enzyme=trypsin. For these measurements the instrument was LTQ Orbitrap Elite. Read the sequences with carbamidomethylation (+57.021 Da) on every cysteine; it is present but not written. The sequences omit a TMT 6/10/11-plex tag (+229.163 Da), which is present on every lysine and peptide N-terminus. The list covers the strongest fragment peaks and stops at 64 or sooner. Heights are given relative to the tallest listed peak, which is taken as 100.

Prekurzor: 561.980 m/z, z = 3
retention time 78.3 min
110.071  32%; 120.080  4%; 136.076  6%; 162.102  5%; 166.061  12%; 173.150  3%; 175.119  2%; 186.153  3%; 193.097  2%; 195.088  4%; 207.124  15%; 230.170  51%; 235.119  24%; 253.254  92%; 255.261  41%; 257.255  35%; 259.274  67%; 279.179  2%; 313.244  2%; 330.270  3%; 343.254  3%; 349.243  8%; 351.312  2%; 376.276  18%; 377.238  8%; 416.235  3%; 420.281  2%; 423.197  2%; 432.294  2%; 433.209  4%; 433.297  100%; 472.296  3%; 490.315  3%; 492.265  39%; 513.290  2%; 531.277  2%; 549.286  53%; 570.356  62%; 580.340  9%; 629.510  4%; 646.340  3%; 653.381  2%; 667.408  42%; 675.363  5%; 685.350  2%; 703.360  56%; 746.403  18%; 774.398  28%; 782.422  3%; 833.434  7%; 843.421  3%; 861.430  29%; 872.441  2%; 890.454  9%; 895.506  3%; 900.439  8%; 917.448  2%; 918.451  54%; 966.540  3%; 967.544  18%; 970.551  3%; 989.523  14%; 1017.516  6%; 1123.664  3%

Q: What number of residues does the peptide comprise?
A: 13 residues.

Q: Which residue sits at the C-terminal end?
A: That is lysine (K).

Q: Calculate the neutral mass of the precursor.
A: With 1.00728 as the proton mass, (m/z − 1.00728) × 3 = 1682.918 Da.

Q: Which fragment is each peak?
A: y(1) +K at 376.276, y(2) +G at 433.297, y(3) +H at 570.356, y(4) +P at 667.408, b(1) +F at 377.238, b(2) +D at 492.265, b(3) +G at 549.286, b(4) +P at 646.340, b(5) +G at 703.360, b(6) +A at 774.398, b(7) +S at 861.430, b(8) +G at 918.451, b(9) +V at 1017.516, b(3)-H2O at 531.277, b(5)-H2O at 685.350, b(7)-H2O at 843.421, b(8)-H2O at 900.439, a(1) at 349.243, a(5) at 675.363, a(6) at 746.403, a(7) at 833.434, a(8) at 890.454, a(9) at 989.523, int HG at 195.088, int PH-CO at 207.124, int PH at 235.119, immonium H at 110.071, immonium F at 120.080, whole tag at 230.170

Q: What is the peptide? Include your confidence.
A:
1. FDGPGASGVPHGK - 99%

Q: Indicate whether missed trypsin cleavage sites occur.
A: No missed cleavages.

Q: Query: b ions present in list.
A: b1, b2, b3, b4, b5, b6, b7, b8 and b9.

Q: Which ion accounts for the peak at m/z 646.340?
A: The ion b(4) gives the peak at m/z 646.340; it corresponds to the first 4 residues (FDGP), charge 1+.

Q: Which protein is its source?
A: Galectin (A0A0C5Q4G0), residues 146 to 158; number of other genes with the same peptide: 1.